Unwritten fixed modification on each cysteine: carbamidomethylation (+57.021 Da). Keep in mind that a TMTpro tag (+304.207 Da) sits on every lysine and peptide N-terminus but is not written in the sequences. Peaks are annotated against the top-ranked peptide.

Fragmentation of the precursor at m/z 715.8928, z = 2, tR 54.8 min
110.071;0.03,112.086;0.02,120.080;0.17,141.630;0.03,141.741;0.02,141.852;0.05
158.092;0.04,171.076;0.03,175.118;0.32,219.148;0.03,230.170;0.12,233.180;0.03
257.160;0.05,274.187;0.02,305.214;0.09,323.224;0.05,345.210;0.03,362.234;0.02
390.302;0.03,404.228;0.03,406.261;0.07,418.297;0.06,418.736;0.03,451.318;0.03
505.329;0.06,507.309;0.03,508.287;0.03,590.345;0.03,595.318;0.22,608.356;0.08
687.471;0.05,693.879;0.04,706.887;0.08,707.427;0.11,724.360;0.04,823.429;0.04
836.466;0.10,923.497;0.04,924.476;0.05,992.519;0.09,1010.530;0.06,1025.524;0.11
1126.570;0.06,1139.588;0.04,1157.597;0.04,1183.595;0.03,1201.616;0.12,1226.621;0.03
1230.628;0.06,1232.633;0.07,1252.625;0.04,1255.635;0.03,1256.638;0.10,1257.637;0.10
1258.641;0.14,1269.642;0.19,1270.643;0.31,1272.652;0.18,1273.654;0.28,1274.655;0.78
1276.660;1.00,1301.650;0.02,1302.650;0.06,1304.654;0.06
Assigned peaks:
| m/z | ion |
|---|---|
| 175.118 | y1 |
| 595.318 | y5 |
| 120.080 | immonium F |
| 1025.524 | y9 |
| 707.427 | b4 |
| 836.466 | b5 |
| 305.214 | intact tag |
| 992.519 | b7-H2O |
| 706.887 | prec-H2O++ |
| 608.356 | b3 |
| 406.261 | b1 |
| 1010.530 | b7 |
| 924.476 | y8 |
| 257.160 | y2-NH3 |
| 724.360 | y6 |
| 158.092 | y1-NH3 |
| 923.497 | b6 |
| 823.429 | y7 |
| 1139.588 | b8-H2O |
| 1157.597 | b8 |
| 508.287 | y4 |
| 590.345 | b3-H2O |
| 404.228 | y3-NH3 |
| 507.309 | b2 |
| 112.086 | immonium R-NH3 |
| 274.187 | y2 |
Peptide: TTTVESSFVR
Match confidence: firm, 99%
Elemental formula: C56[13C]7H104N14[15N]2O21; Theoretical neutral mass: 1429.7737 Da; Mass error: -1.9 ppm; Explained intensity: 32%; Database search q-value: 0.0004; Source protein: Smoothelin (SMTN, P53814); Location: 684-693; Protein's organism: Homo sapiens; Neutral mass: 1429.771 Da

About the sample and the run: The sample material stems from Homo sapiens. Digestion protease: trypsin. The instrument was Orbitrap Exploris 480, and the fragmentation method was HCD.